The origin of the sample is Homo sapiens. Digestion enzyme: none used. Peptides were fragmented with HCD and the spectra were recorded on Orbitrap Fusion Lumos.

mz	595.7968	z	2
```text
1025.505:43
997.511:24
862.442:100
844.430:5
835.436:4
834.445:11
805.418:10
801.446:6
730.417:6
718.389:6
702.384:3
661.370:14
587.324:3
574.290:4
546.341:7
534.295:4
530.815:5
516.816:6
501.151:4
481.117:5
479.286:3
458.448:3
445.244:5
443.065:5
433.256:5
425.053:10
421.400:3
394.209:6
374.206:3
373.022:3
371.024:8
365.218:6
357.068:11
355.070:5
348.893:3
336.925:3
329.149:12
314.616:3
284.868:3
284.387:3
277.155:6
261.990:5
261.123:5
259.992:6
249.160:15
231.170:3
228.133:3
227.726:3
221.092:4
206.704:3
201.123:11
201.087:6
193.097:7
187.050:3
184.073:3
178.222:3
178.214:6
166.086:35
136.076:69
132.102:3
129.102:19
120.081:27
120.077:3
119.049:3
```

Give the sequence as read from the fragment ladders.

Taking the precursor at m/z 595.7968 with its charge of 2+, we get a neutral mass of 1189.579 Da.

We read the b series from the N-terminus, starting from a proton (1.007):
b? 433.256: +432.249 = an open gap
b? 546.341: +113.085 = L/I
b? 661.370: +115.029 = D
b? 718.389: +57.019 = G
b? 805.418: +87.029 = S
b? 862.442: +57.024 = G
b? 1025.505: +163.063 = Y
From the last b ion to the whole peptide (MH+, less water): 147.07 = F

Combined: [432.249]LDGSGYF. These steps give only the mass of each gap. Mass does not tell L from I, so L stands for either.

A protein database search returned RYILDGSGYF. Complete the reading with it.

432.249 = RYI (calculated 432.249)
Total: 1189.577 Da calculated, 1189.579 Da from the precursor.

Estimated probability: 99%
Fragment annotation: F immonium at 120.081, Y immonium at 136.076, y(1) at 166.086, int. GY-CO at 193.097, int. GY at 221.092, int. YI-CO at 249.160, int. YI at 277.155, y(2) at 329.149, b(7)-H2O++ at 394.209, b(3) at 433.256, b(4) at 546.341, b(5) at 661.370, b(6) at 718.389, b(7) at 805.418, a(8) at 834.445, b(8)-H2O at 844.430, b(8) at 862.442, a(9) at 997.511, b(9) at 1025.505